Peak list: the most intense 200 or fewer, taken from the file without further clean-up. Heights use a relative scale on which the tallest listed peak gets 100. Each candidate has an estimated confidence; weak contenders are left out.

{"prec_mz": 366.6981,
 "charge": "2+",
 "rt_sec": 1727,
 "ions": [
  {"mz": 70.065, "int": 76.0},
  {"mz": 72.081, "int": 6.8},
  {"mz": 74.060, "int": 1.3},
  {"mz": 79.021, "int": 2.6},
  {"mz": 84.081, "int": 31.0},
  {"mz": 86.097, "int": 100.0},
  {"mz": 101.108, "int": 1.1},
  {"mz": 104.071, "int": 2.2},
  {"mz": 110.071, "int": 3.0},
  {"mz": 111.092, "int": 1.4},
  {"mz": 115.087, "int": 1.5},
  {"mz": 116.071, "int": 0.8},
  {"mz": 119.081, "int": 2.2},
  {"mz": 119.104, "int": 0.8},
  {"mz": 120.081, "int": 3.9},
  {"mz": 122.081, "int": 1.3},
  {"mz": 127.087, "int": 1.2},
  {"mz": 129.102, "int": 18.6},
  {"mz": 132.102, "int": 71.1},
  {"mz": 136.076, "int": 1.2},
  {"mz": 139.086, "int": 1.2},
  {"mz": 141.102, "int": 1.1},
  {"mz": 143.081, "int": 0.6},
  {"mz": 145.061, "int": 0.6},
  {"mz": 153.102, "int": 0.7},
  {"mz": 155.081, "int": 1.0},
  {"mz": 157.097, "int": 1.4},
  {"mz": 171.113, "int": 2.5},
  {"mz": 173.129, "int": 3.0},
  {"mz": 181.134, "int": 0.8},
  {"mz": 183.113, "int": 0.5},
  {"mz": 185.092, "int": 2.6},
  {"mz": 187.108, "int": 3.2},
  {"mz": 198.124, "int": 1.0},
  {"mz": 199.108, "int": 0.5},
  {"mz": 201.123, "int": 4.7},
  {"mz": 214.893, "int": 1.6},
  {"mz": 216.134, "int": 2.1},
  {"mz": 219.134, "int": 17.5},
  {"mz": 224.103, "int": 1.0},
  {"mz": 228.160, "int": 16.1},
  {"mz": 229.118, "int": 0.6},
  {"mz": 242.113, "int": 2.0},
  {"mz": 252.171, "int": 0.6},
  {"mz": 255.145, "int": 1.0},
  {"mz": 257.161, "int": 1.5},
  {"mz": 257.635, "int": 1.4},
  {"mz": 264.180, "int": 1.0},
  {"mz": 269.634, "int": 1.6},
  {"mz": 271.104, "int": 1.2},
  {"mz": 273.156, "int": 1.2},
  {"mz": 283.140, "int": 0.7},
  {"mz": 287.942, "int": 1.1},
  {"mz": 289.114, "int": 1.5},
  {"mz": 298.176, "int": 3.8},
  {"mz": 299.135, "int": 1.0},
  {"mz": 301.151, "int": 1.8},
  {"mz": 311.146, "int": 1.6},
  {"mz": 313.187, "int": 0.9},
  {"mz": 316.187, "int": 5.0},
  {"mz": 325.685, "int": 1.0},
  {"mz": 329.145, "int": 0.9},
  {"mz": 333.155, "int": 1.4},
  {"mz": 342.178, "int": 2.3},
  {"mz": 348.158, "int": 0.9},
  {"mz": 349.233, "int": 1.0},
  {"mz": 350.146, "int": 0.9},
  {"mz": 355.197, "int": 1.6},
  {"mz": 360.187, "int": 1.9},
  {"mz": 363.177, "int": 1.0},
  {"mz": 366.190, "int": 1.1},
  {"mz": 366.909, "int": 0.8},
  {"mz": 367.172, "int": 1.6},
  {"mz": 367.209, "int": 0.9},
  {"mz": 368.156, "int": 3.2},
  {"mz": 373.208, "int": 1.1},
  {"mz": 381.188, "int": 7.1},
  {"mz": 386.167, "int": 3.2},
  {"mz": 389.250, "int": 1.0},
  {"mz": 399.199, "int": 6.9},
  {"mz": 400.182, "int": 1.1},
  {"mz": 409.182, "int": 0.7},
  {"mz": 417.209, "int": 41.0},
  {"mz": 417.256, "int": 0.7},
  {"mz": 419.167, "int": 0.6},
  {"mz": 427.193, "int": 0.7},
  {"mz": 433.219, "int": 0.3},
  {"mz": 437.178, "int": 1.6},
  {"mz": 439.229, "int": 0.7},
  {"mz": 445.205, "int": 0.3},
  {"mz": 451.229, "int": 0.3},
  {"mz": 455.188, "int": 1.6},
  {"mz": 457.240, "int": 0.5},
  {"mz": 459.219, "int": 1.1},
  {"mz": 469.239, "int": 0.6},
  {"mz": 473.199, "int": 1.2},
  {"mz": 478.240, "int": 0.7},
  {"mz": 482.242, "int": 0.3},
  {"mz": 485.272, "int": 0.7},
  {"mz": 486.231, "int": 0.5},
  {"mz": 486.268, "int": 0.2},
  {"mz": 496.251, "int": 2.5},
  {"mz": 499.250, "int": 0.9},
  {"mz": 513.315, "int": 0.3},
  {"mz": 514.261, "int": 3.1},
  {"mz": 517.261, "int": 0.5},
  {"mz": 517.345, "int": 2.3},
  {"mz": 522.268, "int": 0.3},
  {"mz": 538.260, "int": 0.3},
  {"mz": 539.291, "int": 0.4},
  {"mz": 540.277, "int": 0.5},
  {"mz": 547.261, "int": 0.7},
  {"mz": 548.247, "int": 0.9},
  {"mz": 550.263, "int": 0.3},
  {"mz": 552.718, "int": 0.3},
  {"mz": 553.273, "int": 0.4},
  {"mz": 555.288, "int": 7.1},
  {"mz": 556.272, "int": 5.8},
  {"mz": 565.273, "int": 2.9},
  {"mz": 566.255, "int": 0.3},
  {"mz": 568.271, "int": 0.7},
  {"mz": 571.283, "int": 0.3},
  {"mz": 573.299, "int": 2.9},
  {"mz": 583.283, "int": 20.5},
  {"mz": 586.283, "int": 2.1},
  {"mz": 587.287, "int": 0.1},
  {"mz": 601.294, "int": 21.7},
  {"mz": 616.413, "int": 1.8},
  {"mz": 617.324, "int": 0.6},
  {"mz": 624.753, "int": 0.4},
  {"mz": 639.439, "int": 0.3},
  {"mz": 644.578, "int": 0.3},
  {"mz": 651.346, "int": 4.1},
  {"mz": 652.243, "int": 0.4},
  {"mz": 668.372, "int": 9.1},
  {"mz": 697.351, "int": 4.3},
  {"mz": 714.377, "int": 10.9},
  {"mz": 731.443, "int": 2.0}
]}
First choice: KSGSGPSL
Conf.: very strong
PTMs: none | Error: +0.4 ppm | Explained intensity: 70% | Backbone bonds with an ion: 6 of 7 | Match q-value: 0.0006 | Source protein: Leukosialin (SPN, P16150) | Order not shown by the fragments: K1-S2
Assignments:
- immonium P, 70.065
- immonium K-NH3, 84.081
- immonium L/I, 86.097
- a1, 101.108
- int GP-CO, 127.087
- y1, 132.102
- int SG, 145.061
- int GP, 155.081
- int PS-CO, 157.097
- int PS, 185.092
- b2-H2O, 198.124
- b2-NH3, 199.108
- y2-H2O, 201.123
- b2, 216.134
- y2, 219.134
- int SGP-H2O, 224.103
- int SGP, 242.113
- b3-H2O, 255.145
- b6²⁺, 257.635
- b3, 273.156
- int SGSG, 289.114
- y3-H2O, 298.176
- int GSGP, 299.135
- b7²⁺, 301.151
- y3, 316.187
- int SGPS, 329.145
- b4-H2O, 342.178
- y4-H2O, 355.197
- b4, 360.187
- y4, 373.208
- b5-H2O, 399.199
- b5-NH3, 400.182
- b5, 417.209
- a6, 486.268
- b6-H2O, 496.251
- y6-H2O, 499.250
- b6, 514.261
- y6, 517.261
- a7, 573.299
- b7-H2O, 583.283
- y7-H2O, 586.283
- y7-H2O M+1, 587.287
- b7, 601.294

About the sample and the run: Organisms in this study: Homo sapiens and Human immunodeficiency virus 1. Sample details: strain: CD4.221-C*12:02; material: B lymphoblastoid cells; treatment: HIV-1 NL4-3 PolV472A infection; genotype: virus Pol V472A mutant; time: 3 days post infection; extract: HLA class I peptides (W6/32 immunoprecipitation); fraction: odd fraction pool. Undigested sample; no protease applied. The instrument in this experiment was Q Exactive HF.